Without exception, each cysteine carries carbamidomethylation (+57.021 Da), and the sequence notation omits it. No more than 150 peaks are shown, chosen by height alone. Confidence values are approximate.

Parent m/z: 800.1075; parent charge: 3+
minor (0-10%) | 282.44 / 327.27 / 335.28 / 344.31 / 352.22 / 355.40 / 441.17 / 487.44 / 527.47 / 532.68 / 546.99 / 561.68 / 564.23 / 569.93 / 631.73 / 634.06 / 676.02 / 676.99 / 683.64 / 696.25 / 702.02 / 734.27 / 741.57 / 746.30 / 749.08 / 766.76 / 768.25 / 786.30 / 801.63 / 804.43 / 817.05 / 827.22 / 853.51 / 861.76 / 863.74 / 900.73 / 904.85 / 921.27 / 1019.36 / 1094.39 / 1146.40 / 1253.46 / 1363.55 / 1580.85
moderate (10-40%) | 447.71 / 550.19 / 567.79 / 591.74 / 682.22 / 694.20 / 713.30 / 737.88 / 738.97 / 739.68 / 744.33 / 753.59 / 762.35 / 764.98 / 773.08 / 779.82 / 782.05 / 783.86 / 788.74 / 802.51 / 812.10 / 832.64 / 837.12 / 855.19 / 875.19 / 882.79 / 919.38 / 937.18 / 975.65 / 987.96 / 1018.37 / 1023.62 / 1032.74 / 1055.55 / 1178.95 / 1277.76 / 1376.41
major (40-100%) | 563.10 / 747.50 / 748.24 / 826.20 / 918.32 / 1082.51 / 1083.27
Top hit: SGSGVSAGGPVRAVVELAGIADITSK
Probability correct: 0.90
Not ruled out: none close
Monoisotopic mass: 2397.2864 Da; Error: +6.0 ppm; Intensity explained: 38%; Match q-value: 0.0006; Measured neutral mass: 2397.301 Da
Peak assignments: y5 = 563.10, y6 = 634.06, y7 = 747.50, y8 = 804.43, y9 = 875.19, y14^2+ = 694.20, y22^2+ = 1055.55, b14^2+ = 591.74, b17^2+ = 762.35, b19^2+ = 826.20, b20^2+ = 882.79, b21^2+ = 918.32, b22^2+ = 975.65, b23^2+ = 1032.74, y8-18 = 786.30, b18-18^2+ = 788.74, b23-18^2+ = 1023.62, y5 isotope = 564.23

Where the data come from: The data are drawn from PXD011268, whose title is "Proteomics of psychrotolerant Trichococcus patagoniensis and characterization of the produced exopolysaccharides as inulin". The sample was taken from Trichococcus patagoniensis. Experimental condition: strain: DSM 18806T; material: cells; treatment: growth at 30 °C; extract: French press lysate, in-gel tryptic digest; fraction: gel slice d. Digestion of the proteins employed trypsin. The instrument in this experiment was LTQ Orbitrap; ions were fragmented by CID. Low-resolution MS/MS; allow 0.5 m/z on fragment masses.